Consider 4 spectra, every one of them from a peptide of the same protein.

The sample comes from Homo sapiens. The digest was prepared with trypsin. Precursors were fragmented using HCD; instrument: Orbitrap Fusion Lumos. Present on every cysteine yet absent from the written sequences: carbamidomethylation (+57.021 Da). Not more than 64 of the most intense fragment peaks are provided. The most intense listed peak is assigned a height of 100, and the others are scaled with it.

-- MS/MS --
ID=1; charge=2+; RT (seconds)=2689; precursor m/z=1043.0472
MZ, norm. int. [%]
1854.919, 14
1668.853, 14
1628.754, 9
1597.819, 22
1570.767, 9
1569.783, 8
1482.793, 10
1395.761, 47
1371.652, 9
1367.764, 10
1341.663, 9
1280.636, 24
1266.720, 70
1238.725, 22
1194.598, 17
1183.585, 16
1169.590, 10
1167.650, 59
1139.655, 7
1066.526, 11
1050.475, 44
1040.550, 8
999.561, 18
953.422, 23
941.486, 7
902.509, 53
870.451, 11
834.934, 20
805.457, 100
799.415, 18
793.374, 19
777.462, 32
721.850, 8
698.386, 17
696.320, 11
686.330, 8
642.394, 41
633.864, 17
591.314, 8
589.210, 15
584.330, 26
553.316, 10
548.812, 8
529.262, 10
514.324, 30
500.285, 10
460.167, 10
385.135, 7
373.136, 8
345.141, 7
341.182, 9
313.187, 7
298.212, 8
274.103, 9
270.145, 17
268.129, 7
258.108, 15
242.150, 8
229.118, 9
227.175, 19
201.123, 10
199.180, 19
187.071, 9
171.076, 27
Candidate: LLASTRYPPPAVESDAADIV
Conf.: firm
Identified fragments:
1183.585,y12
1280.636,y13
227.175,b2
298.212,b3
642.394,b6
805.457,b7
902.509,b8
999.561,b9
548.812,b10++
1167.650,b11
584.330,b11++
1266.720,b12
633.864,b12++
1395.761,b13
698.386,b13++
1482.793,b14
1597.819,b15
799.415,b15++
1668.853,b16
834.934,b16++
870.451,b17++
1854.919,b18
199.180,a2
777.462,a7
1139.655,a11
1238.725,a12
1367.764,a13
187.071,int DA
201.123,int VE-CO
229.118,int VE
258.108,int DAA
274.103,int SDA
345.141,int SDAA
373.136,int DAAD
591.314,int PPPAVE

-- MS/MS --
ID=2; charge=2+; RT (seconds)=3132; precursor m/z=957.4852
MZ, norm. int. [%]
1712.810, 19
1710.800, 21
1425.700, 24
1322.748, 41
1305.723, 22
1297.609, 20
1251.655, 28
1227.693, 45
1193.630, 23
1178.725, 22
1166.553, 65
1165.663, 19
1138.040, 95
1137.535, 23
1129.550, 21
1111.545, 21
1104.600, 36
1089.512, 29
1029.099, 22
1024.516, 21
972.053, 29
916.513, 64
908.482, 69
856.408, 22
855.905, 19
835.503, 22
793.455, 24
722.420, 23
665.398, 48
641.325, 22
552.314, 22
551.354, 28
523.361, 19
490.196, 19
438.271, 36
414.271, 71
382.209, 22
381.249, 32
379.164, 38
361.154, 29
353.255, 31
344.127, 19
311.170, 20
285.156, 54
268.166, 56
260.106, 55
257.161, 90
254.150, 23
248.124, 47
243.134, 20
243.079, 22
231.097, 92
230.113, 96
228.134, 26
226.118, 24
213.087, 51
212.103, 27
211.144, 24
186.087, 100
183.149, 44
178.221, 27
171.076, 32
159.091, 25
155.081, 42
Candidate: GGAVPIGIGIGNADITEMQT
Conf.: firm
Identified fragments:
248.124,y2
379.164,y3
186.087,b3
285.156,b4
382.209,b5
552.314,b7
665.398,b8
722.420,b9
835.503,b10
1305.723,b15
230.113,y2-H2O
231.097,y2-NH3
361.154,y3-H2O
490.196,y4-H2O
257.161,a4
228.134,int GAV
268.166,int AVP
381.249,int AVPI
438.271,int PIGIG
551.354,int PIGIGI

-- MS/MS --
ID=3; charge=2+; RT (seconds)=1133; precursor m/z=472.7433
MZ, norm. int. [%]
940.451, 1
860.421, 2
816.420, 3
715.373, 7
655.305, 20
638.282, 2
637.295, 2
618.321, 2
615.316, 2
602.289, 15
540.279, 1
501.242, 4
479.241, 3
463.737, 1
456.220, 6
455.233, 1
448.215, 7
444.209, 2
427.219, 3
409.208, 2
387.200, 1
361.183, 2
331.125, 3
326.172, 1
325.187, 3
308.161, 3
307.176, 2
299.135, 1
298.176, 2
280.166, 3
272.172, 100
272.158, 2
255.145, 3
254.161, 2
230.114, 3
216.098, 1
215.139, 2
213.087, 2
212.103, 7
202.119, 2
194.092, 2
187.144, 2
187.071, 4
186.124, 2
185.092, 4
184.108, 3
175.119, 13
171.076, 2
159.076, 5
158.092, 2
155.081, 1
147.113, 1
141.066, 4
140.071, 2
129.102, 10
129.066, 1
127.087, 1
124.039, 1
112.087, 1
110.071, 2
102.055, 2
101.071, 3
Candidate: QTITNDPR
Conf.: firm
Identified fragments:
175.119,y1
272.172,y2
387.200,y3
501.242,y4
602.289,y5
715.373,y6
816.420,y7
230.114,b2
158.092,y1-NH3
254.161,y2-H2O
255.145,y2-NH3
212.103,b2-H2O
213.087,b2-NH3
325.187,b3-H2O
326.172,b3-NH3
427.219,b4-NH3
540.279,b5-H2O
655.305,b6-H2O
101.071,a1
202.119,a2
463.737,prec-H2O++
187.144,int TI-CO
215.139,int TI
216.098,int TN
331.125,int TND
444.209,int ITND
112.087,immonium R-NH3

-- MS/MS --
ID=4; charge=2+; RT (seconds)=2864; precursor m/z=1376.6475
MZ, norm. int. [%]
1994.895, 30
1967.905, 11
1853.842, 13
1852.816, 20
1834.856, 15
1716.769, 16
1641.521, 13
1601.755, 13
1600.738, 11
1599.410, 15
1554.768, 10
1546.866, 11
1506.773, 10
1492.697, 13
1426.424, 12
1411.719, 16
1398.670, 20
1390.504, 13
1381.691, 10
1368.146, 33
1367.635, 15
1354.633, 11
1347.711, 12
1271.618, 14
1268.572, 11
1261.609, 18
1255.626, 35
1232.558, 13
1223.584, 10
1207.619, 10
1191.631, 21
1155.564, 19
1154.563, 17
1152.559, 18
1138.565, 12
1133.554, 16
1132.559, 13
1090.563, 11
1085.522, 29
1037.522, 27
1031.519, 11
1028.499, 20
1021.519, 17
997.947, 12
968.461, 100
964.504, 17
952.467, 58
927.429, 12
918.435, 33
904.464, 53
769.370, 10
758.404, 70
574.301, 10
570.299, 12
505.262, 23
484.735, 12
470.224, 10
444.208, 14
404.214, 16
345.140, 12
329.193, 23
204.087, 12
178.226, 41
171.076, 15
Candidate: SEQVLETLHDAMHETLCPGVTDAAK
Conf.: firm
Identified fragments:
404.214,y4
505.262,y5
758.404,y8
918.435,y9
1031.519,y10
1132.559,y11
1261.609,y12
1398.670,y13
1600.738,y15
1852.816,y17
345.140,b3
444.208,b4
1037.522,b9
1152.559,b10
1223.584,b11
1354.633,b12
1834.856,b16
1994.895,b17
997.947,b17++
1232.558,b22++
769.370,b7-H2O
1367.635,prec-H2O++
1368.146,prec-NH3++
470.224,int PGVTD
1133.554,y11 13C
1601.755,y15 13C

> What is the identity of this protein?
Collagen alpha-3(VI) chain (COL6A3, P12111).